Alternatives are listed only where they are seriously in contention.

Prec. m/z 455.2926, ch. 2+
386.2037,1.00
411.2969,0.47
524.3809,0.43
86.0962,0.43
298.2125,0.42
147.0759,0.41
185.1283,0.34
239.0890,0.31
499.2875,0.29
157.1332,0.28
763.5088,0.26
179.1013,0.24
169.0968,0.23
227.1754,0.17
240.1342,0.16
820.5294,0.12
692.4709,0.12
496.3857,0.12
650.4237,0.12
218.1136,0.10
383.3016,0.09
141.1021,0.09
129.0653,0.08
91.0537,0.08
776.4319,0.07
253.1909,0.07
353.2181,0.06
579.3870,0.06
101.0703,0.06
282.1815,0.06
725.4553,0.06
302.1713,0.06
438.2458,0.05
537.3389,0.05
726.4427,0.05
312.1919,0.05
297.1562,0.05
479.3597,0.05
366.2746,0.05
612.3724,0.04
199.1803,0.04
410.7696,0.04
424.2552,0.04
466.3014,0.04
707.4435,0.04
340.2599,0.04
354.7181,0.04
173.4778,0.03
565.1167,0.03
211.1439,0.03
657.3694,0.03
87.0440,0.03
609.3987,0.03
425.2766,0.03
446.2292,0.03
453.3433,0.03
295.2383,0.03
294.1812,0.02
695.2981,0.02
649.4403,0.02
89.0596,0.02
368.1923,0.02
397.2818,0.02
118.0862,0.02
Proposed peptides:
1. ALLLLPAAGA | near certain
Modified residues: none | Precursor mass error: +1.3 ppm | Backbone bonds with an ion: 7 of 9 | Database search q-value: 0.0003 | From protein: Leucine-rich repeats and immunoglobulin-like domains protein 2 (LRIG2, O94898) | Precursor neutral mass: 908.571 Da
Identified fragments: 86.0962 (L/I immonium) | 129.0653 (y2-H2O) | 141.1021 (internal-PA-CO) | 147.0759 (y2) | 157.1332 (a2) | 169.0968 (internal-PA) | 185.1283 (b2) | 199.1803 (internal-LL-CO) | 211.1439 (internal-LP) | 218.1136 (y3) | 227.1754 (internal-LL) | 240.1342 (internal-PAA) | 282.1815 (internal-LPA) | 297.1562 (internal-PAAG) | 298.2125 (b3) | 340.2599 (internal-LLL) | 353.2181 (internal-LPAA) | 383.3016 (a4) | 386.2037 (y5) | 411.2969 (b4) | 453.3433 (internal-LLLL) | 496.3857 (a5) | 499.2875 (y6) | 524.3809 (b5) | 612.3724 (y7) | 692.4709 (b7) | 725.4553 (y8) | 763.5088 (b8) | 820.5294 (b9)

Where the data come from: The specimen is from Homo sapiens. Sample conditions: run type: fraction series; strain: SK-N-MC expressing HLA-A*02:01; material: cells; health: Ewing sarcoma; treatment: untreated; extract: HLA class I peptides (bb7.2 immunoprecipitation); fraction: 10. Data were acquired on peptides that had not been treated with a protease. The instrument in this experiment was Orbitrap Fusion.